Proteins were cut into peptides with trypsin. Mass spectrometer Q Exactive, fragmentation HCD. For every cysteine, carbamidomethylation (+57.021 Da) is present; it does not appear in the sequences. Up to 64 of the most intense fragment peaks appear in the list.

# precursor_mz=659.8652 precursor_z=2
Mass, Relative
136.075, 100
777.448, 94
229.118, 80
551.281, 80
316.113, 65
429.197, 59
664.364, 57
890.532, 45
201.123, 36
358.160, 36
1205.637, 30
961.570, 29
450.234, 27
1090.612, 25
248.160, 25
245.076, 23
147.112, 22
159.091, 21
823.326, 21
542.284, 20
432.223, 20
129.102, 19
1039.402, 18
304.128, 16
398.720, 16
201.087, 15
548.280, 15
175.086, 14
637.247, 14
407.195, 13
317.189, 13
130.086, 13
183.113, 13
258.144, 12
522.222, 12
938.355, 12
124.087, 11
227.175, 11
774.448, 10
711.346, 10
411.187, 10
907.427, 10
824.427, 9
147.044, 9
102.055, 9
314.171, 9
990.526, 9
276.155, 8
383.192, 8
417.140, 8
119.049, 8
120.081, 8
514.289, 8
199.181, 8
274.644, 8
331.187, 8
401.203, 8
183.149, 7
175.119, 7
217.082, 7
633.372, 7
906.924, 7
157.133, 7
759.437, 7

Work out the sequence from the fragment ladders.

The precursor's neutral mass is 1317.716 Da, given m/z 659.8652 and charge 2+.

y series read C-terminus first; origin at water plus a proton (19.018):
y1 147.112: +128.094 = K
y2 248.160: +101.048 = T
y? 450.234: +202.074 = tentatively A + M, or D + S, order unknown
y? 551.281: +101.047 = T
y? 664.364: +113.083 = L/I
y? 777.448: +113.084 = L/I
y? 890.532: +113.084 = L/I
y? 961.570: +71.038 = A
y? 1090.612: +129.042 = E
y? 1205.637: +115.025 = D
Going from the last y ion to the whole peptide (MH+): 113.09 = L/I

We read the b series from the N-terminus, starting from a proton (1.007):
b2 229.118: +228.111 = tentatively D + L/I, or E + V, or M + P, order unknown
b3 358.160: +129.042 = E
b4 429.197: +71.037 = A
b5 542.284: +113.087 = L/I

Together the steps give LDEALLLT[gap 202.074]TK, with each open stretch written as its mass. Any L could be I.

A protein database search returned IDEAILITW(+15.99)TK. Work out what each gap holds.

202.074: W(+15.99), 202.074 by calculation
The whole peptide comes to 1317.718 Da, against 1317.716 measured.

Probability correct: 0.90
Marked peaks:
102.055 immonium E
129.102 y1-H2O
130.086 y1-NH3
147.112 y1
159.091 immonium W
199.181 int(IL-CO)
201.087 int(EA)
201.123 a2
217.082 int(DE-CO)
227.175 int(IL)
229.118 b2
245.076 int(DE)
248.160 y2
304.128 int(TW(+15.99))
314.171 int(EAI)
316.113 int(DEA)
358.160 b3
401.203 a4
411.187 b4-H2O
429.197 b4
432.223 y3-H2O
450.234 y3
514.289 a5
542.284 b5
551.281 y4
664.364 y5
759.437 y6-H2O
777.448 y6
890.532 y7
961.570 y8
1090.612 y9
1205.637 y10